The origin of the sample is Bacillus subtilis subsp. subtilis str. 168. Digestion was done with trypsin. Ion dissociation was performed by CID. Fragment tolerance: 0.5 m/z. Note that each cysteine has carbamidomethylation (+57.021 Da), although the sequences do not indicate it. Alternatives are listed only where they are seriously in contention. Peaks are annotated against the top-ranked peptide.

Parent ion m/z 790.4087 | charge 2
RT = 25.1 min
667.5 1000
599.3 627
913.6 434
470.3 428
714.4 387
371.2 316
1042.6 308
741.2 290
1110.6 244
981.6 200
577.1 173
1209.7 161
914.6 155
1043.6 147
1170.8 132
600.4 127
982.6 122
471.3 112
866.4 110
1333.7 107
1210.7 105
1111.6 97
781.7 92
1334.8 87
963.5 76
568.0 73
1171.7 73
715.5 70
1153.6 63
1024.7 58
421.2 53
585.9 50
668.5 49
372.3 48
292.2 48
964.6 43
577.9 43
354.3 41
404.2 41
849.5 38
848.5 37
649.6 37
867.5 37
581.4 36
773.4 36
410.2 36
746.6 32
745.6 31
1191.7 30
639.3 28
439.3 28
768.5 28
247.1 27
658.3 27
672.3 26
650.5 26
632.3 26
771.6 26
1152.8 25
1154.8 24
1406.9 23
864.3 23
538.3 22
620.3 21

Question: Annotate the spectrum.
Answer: 667.5 y11^2 or b5; 599.3 y5; 913.6 y8; 470.3 y4; 714.4 y6; 371.2 y3; 1042.6 y9; 741.2 y12^2; 1110.6 b9; 981.6 b8; 577.1 y10-H2O^2; 1209.7 b10; 914.6 y8 isotope; 1043.6 y9 isotope; 1170.8 y10; 600.4 y5 isotope; 982.6 b8 isotope; 471.3 y4 isotope; 866.4 b7; 1333.7 y11; 1210.7 b10 isotope; 1111.6 b9 isotope; 781.7 precursor-H2O^2; 1334.8 y11 isotope; 963.5 b8-H2O; 1171.7 y10 isotope; 715.5 y6 isotope; 1153.6 y10-NH3; 1024.7 y9-H2O; 585.9 y10^2; 372.3 y3 isotope; 354.3 y3-NH3; 849.5 b7-NH3; 848.5 b7-H2O; 867.5 b7 isotope; 581.4 y5-H2O; 410.2 b3; 1191.7 b10-H2O; 639.3 a5; 247.1 b2; 1152.8 y10-H2O; 1154.8 y10-NH3 isotope; 538.3 b4

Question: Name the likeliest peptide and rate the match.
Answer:
1. VFYQEKADEVPVR (very high)